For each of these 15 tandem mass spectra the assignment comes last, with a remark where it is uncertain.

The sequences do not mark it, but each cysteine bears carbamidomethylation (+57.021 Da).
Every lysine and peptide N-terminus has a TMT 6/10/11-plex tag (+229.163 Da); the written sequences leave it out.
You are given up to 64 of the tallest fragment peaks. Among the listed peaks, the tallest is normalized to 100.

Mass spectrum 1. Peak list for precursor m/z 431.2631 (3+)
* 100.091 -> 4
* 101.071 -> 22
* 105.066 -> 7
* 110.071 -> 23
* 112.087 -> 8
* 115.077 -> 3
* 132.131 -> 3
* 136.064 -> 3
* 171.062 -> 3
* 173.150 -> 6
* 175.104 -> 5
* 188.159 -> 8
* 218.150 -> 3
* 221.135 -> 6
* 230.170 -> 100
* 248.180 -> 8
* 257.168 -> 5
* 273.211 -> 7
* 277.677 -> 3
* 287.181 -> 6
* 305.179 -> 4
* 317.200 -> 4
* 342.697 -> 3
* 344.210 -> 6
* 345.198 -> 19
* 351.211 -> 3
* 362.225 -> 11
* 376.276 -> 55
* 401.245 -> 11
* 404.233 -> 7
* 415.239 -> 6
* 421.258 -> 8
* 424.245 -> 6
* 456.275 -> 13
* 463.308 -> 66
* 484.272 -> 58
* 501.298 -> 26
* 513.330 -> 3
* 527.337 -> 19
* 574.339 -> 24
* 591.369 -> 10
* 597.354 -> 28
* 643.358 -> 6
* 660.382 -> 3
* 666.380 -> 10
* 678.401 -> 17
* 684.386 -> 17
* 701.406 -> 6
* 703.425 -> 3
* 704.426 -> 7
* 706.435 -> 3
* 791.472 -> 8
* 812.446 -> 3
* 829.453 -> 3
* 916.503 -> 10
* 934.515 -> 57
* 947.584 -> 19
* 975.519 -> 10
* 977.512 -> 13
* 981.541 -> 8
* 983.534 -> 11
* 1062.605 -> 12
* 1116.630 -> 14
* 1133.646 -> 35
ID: DRLSQSK [99%]
Mods: only the fixed ones
Monoisotopic mass: 1290.7661 Da
Precursor error: +1.0 ppm
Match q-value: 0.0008
Precursor neutral mass: 1290.767 Da
Residues the ladder does not order: none
Identified fragments:
376.276 → y1 +K
463.308 → y2 +S
591.369 → y3 +Q
678.401 → y4 +S
947.584 → y6 +RL
345.198 → b1 +D
501.298 → b2 +R
701.406 → b4 +LS
351.211 → b4++
415.239 → b5++ +Q
916.503 → b6 +S
574.339 → y3-NH3
287.181 → y3-H2O++
660.382 → y4-H2O
484.272 → b2-NH3
597.354 → b3-NH3
684.386 → b4-NH3
342.697 → b4-NH3++
812.446 → b5-NH3
317.200 → a1
101.071 → immonium Q
112.087 → immonium R-NH3
230.170 → tag ion

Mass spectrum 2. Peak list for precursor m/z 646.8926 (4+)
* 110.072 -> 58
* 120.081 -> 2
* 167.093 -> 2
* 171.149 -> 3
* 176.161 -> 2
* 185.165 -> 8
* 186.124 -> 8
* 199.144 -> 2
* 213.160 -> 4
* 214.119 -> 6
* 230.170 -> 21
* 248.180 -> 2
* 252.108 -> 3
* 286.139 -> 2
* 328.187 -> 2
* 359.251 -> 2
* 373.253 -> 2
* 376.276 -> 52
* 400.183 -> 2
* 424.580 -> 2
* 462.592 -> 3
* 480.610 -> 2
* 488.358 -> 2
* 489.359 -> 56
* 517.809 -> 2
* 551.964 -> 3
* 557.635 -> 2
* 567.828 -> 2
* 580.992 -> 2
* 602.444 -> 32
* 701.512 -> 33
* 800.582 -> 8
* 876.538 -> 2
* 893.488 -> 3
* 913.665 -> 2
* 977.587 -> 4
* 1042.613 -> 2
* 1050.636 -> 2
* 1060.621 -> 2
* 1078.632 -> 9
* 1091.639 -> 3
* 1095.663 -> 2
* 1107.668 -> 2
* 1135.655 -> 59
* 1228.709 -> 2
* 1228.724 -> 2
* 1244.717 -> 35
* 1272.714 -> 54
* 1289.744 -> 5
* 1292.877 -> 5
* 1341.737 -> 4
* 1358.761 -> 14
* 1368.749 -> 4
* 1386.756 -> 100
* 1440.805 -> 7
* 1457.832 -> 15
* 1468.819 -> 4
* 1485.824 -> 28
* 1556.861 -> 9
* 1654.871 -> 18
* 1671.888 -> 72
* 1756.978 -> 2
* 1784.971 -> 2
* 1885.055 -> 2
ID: KGTMTTGHNVADLVVILK [99%]
Mods: only the fixed ones
Monoisotopic mass: 2583.5391 Da
Precursor error: +0.9 ppm
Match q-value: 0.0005
Protein match: Interleukin enhancer-binding factor 2 (ILF2, Q12905)
Location: 110-127
Precursor neutral mass: 2583.541 Da
Residues the ladder does not order: K1-T3
Identified fragments:
376.276 → y1 +K
489.359 → y2 +L
602.444 → y3 +I
701.512 → y4 +V
800.582 → y5 +V
913.665 → y6 +L
373.253 → b3++ +KGT
876.538 → b4 +M
977.587 → b5 +T
1078.632 → b6 +T
1135.655 → b7 +G
1272.714 → b8 +H
1386.756 → b9 +N
1485.824 → b10 +V
1556.861 → b11 +A
1671.888 → b12 +D
1784.971 → b13 +L
359.251 → y1-NH3
1060.621 → b6-H2O
1368.749 → b9-H2O
1654.871 → b12-NH3
1050.636 → a6
1244.717 → a8
1358.761 → a9
1457.832 → a10
1756.978 → a13
171.149 → internal VV-CO
185.165 → internal LV-CO
186.124 → internal NV-CO
199.144 → internal VV
213.160 → internal LV
214.119 → internal NV
252.108 → internal HN
286.139 → internal VAD
328.187 → internal DLV
400.183 → internal NVAD
110.072 → immonium H
230.170 → tag ion

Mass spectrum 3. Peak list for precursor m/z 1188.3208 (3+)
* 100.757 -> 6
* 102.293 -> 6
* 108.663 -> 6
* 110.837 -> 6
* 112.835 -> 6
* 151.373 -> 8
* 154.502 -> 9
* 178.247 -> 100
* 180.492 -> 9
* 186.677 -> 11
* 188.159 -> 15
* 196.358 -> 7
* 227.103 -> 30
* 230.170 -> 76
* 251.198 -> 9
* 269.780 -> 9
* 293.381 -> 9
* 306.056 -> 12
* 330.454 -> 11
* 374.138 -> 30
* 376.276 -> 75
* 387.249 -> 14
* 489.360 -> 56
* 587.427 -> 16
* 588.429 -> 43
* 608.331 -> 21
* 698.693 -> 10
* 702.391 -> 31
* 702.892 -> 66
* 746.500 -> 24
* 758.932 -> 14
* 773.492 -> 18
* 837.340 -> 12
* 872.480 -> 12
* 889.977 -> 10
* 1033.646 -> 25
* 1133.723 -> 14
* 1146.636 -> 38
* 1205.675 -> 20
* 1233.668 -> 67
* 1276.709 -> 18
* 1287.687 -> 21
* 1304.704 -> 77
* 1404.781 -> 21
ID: KGEQMNSAVLPEM(ox)ENQVAVSSLSAVIK [90%]
Mods: oxidation on M13
Monoisotopic mass: 3561.9355 Da
Precursor error: +1.4 ppm
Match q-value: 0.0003
Protein match: DNA mismatch repair protein Msh2 (MSH2, P43246)
Location: 249-275
Precursor neutral mass: 3561.941 Da
Residues the ladder does not order: G2-E3, Q4-N6, P11-V19, S20-L22, S23-A24
Identified fragments:
376.276 → y1 +K
489.360 → y2 +I
588.429 → y3 +V
746.500 → y5 +SA
1033.646 → y8 +SSL
587.427 → b1 +K
773.492 → b3 +GE
387.249 → b3++
1146.636 → b6 +QMN
1233.668 → b7 +S
1304.704 → b8 +A
702.391 → b9++ +V
758.932 → b10++ +L
608.331 → b7-H2O++
1287.687 → b8-NH3
1205.675 → a7
1276.709 → a8
227.103 → internal PE
374.138 → internal PEM(ox)
230.170 → tag ion

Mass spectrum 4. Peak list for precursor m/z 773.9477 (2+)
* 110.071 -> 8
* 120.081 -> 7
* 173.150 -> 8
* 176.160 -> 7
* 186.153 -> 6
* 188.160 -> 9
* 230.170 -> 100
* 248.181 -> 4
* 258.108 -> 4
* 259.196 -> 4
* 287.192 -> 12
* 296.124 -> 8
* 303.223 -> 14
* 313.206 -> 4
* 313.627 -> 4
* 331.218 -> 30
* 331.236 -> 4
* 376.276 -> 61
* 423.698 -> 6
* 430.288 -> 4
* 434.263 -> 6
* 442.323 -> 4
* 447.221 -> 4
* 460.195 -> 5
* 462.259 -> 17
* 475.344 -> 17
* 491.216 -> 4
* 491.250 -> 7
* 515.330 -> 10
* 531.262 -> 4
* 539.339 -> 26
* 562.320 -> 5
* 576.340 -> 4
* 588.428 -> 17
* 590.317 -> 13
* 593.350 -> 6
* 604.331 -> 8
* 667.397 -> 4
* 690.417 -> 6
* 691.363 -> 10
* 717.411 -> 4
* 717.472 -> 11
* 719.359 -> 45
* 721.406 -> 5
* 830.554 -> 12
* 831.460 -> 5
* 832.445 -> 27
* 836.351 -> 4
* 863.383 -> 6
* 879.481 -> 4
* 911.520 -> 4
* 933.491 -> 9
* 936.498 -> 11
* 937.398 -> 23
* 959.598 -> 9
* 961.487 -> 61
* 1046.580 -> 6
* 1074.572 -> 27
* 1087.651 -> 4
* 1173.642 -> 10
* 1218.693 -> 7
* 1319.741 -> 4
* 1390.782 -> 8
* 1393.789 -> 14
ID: none found
Precursor neutral mass: 1545.881 Da

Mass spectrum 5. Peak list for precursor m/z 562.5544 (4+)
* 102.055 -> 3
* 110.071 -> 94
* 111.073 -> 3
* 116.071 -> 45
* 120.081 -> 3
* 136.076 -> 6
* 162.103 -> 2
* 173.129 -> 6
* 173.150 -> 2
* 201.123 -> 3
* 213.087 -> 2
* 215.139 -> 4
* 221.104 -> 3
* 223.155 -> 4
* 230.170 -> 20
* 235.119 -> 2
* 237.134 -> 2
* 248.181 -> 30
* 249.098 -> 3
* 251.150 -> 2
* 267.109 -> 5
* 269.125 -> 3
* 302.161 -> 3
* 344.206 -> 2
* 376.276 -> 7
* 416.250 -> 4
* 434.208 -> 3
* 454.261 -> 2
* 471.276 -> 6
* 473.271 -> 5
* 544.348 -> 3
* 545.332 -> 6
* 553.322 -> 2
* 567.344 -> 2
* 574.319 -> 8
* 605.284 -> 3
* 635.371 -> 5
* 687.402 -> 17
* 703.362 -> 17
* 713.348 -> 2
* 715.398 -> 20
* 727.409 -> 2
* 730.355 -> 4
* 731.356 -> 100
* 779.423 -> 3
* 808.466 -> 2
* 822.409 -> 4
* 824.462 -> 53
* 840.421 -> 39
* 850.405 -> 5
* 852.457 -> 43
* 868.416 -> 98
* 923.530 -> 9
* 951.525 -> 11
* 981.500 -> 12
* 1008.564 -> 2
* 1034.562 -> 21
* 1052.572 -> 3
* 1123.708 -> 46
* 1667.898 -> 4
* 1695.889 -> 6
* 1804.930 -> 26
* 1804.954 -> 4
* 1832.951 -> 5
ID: unassigned
Precursor neutral mass: 2246.188 Da

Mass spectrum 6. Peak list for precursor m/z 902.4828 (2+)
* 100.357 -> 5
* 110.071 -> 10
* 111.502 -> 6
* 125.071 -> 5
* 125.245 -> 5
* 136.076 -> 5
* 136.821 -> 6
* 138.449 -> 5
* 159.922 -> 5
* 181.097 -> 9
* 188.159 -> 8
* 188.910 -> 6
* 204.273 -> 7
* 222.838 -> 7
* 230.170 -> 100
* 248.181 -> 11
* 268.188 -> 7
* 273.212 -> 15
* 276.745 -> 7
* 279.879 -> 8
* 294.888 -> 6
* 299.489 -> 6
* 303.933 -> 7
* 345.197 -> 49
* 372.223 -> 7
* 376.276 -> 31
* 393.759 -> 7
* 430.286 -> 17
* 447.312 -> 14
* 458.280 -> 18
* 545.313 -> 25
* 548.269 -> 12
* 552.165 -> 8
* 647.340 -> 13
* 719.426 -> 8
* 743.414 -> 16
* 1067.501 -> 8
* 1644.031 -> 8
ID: none found
Precursor neutral mass: 1802.951 Da

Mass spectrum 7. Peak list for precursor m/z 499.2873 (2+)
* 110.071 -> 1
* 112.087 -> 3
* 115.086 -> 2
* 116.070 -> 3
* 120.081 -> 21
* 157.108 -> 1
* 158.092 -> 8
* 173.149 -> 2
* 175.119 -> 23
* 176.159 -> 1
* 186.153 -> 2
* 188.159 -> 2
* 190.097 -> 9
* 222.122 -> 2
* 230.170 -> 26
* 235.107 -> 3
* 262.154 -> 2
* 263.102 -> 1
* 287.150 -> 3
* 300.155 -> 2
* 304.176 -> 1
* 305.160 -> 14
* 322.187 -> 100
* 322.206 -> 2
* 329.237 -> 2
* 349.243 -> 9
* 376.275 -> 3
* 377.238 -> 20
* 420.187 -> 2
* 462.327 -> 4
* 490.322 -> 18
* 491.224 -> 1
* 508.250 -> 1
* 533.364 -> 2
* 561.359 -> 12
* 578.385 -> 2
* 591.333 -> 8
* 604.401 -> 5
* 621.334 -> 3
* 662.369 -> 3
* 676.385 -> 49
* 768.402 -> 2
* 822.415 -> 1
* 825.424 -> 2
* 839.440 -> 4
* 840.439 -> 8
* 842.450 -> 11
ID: unassigned
Precursor neutral mass: 996.560 Da

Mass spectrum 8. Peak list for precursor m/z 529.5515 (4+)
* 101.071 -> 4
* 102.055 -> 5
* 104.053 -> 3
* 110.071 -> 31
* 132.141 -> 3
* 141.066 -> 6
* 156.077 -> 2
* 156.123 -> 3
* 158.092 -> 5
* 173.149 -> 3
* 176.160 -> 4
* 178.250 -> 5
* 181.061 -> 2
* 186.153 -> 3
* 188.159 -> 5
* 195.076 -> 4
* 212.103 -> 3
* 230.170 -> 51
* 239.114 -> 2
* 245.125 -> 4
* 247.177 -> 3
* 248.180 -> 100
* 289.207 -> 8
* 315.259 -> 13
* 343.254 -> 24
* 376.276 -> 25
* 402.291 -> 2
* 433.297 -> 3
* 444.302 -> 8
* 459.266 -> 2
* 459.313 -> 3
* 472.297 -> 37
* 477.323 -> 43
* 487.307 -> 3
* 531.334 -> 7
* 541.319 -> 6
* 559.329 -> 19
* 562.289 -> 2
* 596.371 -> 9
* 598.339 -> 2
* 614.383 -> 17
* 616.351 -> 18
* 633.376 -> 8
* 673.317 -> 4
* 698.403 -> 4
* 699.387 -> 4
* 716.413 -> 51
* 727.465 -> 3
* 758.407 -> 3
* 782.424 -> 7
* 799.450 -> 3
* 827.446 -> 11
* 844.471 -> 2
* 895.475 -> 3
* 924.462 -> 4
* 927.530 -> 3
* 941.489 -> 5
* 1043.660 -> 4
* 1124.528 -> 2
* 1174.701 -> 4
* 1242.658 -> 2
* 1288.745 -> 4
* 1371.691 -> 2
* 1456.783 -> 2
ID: not identified
Precursor neutral mass: 2114.177 Da

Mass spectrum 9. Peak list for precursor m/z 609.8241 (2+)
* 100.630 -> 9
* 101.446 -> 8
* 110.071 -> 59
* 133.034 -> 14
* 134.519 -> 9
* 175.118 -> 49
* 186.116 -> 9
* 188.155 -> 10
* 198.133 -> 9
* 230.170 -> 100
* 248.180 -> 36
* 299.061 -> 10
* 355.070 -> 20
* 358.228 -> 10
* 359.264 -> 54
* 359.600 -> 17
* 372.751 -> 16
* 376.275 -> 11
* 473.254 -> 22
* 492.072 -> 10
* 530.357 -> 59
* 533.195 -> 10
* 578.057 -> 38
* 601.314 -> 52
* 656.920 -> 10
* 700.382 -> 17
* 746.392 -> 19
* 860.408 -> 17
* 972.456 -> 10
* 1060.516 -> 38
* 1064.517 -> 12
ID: QDQVCIAR [85%]
Mods: only the fixed ones
Monoisotopic mass: 1217.6389 Da
Precursor error: -4.3 ppm
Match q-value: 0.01
Precursor neutral mass: 1217.634 Da
Residues the ladder does not order: I6-A7
Identified fragments:
175.118 → y1 +R
746.392 → y6
358.228 → b1 +Q
473.254 → b2 +D
601.314 → b3 +Q
700.382 → b4 +V
860.408 → b5 +C
230.170 → tag ion

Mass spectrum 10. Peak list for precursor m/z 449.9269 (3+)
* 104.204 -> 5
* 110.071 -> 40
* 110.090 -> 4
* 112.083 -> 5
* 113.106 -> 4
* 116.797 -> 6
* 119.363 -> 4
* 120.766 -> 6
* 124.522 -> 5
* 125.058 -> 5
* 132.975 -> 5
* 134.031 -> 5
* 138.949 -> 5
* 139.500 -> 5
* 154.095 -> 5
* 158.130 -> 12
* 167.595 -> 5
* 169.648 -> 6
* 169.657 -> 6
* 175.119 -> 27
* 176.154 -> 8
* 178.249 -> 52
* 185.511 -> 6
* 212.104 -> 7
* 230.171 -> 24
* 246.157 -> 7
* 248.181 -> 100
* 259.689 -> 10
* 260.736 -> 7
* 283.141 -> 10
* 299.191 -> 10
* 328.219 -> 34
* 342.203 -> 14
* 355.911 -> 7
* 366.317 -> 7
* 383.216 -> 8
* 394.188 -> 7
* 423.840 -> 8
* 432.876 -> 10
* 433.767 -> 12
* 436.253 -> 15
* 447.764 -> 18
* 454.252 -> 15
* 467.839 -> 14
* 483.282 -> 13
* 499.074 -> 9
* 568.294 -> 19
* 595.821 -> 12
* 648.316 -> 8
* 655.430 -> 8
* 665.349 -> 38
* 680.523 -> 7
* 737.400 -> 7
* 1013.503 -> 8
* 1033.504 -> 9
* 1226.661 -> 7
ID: not identified
Precursor neutral mass: 1346.759 Da

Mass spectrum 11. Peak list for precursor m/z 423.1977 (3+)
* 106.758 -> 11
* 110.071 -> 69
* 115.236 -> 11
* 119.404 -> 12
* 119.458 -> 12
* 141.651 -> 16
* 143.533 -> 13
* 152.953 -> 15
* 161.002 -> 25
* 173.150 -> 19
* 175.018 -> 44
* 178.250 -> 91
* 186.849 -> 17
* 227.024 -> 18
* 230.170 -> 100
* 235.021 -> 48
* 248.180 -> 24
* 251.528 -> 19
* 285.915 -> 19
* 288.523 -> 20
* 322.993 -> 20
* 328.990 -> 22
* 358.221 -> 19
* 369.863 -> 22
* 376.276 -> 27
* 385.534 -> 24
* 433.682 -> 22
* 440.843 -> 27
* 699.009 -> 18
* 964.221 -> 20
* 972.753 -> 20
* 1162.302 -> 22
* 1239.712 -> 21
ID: unknown
Precursor neutral mass: 1266.571 Da

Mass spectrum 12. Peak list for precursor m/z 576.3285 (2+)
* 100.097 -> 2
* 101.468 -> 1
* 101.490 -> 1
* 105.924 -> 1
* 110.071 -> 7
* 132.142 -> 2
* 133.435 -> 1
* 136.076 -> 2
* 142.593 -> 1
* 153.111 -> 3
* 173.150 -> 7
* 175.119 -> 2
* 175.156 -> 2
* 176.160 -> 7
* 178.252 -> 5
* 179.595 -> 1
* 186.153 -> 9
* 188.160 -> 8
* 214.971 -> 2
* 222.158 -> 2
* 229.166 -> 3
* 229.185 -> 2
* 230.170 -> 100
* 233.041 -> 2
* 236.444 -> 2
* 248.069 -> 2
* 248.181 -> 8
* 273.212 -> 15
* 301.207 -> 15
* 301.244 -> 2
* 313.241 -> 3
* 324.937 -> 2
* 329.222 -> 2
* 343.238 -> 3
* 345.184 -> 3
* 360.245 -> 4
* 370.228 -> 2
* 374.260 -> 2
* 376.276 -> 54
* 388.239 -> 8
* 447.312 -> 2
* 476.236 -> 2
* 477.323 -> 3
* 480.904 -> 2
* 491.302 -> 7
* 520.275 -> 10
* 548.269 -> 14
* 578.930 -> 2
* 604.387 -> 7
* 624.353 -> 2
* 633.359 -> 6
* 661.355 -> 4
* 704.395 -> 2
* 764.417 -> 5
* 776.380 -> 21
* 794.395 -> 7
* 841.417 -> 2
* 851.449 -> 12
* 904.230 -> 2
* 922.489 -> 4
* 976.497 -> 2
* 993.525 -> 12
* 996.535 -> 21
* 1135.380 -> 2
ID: no confident match
Precursor neutral mass: 1150.642 Da

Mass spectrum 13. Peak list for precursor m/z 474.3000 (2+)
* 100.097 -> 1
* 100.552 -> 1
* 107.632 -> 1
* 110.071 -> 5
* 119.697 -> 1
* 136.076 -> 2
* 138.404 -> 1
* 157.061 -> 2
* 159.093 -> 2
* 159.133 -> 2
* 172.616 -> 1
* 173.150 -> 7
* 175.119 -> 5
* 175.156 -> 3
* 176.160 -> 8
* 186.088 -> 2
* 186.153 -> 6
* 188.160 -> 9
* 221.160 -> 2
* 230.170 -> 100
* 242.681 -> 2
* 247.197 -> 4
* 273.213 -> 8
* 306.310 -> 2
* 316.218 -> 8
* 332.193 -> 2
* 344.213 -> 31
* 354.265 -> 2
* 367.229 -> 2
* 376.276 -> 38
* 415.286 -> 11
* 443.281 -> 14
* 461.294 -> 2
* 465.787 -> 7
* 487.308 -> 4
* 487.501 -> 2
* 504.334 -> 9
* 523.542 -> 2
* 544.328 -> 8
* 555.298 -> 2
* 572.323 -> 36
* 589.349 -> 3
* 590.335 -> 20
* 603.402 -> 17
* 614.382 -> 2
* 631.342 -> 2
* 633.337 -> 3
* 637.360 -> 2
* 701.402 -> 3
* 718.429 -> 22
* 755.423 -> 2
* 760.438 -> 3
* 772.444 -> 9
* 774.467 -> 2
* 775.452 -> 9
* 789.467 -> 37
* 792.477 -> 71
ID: not identified
Precursor neutral mass: 946.585 Da

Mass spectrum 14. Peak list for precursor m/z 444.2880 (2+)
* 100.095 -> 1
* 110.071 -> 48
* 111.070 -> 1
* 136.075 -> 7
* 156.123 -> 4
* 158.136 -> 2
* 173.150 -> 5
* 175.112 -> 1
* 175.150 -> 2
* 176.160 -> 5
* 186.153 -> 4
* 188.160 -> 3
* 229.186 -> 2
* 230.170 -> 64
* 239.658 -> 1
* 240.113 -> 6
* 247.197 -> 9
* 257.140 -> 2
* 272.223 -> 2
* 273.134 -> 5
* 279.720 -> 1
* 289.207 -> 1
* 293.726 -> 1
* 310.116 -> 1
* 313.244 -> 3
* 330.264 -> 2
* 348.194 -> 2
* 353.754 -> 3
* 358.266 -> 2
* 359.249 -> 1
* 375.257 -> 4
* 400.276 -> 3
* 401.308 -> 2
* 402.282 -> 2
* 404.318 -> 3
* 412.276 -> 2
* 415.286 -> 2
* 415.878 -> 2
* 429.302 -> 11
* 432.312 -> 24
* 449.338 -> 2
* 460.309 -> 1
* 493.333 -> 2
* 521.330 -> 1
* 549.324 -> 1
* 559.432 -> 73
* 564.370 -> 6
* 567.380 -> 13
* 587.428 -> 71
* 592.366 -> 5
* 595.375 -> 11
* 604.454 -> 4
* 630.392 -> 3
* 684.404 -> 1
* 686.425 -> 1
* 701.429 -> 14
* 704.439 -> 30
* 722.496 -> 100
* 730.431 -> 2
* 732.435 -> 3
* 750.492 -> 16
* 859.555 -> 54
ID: no peptide assigned
Precursor neutral mass: 886.561 Da

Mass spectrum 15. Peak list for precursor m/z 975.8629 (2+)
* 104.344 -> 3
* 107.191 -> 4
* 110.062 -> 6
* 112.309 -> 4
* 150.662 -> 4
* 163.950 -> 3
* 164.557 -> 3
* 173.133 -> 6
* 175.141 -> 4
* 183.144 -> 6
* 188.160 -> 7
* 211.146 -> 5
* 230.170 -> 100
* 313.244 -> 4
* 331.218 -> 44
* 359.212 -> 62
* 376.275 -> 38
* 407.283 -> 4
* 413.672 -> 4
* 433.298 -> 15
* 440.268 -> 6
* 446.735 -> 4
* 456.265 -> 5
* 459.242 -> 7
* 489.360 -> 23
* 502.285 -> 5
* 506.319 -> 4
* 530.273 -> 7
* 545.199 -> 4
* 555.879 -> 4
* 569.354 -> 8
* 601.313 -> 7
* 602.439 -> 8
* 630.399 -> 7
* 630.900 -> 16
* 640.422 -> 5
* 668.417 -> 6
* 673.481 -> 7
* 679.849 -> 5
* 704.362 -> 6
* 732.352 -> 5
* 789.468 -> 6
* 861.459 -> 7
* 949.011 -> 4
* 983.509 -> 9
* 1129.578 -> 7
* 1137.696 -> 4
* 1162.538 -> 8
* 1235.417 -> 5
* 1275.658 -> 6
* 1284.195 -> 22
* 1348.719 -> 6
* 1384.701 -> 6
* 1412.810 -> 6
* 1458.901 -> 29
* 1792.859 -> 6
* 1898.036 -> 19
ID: no confident match
Precursor neutral mass: 1949.711 Da

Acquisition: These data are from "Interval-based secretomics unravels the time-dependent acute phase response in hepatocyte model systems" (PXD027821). The sample is from Homo sapiens. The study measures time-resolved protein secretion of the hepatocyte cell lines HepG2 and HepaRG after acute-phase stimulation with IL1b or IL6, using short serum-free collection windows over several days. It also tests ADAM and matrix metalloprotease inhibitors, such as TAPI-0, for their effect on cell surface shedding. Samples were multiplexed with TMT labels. The peptides come from proteins digested with trypsin. Tandem mass spectra were obtained on Q Exactive.